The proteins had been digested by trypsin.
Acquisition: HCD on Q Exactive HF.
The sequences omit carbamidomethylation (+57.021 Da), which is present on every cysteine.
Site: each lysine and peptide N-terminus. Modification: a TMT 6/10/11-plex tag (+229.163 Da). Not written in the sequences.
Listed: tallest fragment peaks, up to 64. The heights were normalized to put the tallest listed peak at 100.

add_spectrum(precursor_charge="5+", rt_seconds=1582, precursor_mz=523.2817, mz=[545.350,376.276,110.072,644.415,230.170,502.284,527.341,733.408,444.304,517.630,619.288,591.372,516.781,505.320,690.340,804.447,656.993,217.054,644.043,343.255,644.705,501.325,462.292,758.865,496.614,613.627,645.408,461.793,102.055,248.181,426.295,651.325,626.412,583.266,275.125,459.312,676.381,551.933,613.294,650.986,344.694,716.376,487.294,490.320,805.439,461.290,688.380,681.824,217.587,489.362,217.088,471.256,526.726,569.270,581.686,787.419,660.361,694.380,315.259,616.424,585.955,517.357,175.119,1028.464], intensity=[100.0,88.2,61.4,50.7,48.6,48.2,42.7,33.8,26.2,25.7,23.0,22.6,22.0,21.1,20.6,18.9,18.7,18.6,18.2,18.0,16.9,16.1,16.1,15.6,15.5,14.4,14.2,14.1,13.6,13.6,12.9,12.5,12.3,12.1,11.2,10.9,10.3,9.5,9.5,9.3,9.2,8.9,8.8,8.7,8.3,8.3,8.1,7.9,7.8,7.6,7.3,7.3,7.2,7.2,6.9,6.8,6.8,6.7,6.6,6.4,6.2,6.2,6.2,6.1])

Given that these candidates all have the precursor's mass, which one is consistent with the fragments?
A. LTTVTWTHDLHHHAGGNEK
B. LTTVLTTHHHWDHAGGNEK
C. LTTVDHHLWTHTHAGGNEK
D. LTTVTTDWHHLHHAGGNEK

The answer is B. Matched b and y ions per candidate: 11 for A, 15 for B, 11 for C and 11 for D.

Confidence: 99%
Identified fragments:
376.28 → y1 +K
505.32 → y2 +E
676.38 → y4 +GN
733.41 → y5 +G
804.45 → y6 +A
471.26 → y7^2 +H
690.34 → y10^2 +HWD
758.87 → y11^2 +H
551.93 → y12^3 +H
619.29 → y14^3 +TT
656.99 → y15^3 +L
343.26 → b1 +L
444.30 → b2 +T
545.35 → b3 +T
644.42 → b4 +V
716.38 → y5-NH3
787.42 → y6-NH3
613.29 → y9-NH3^2
681.82 → y10-NH3^2
426.30 → b2-H2O
527.34 → b3-H2O
626.41 → b4-H2O
315.26 → a1
517.36 → a3
616.42 → a4
275.13 → internal HH
102.06 → Imm-E
110.07 → Imm-H
230.17 → whole tag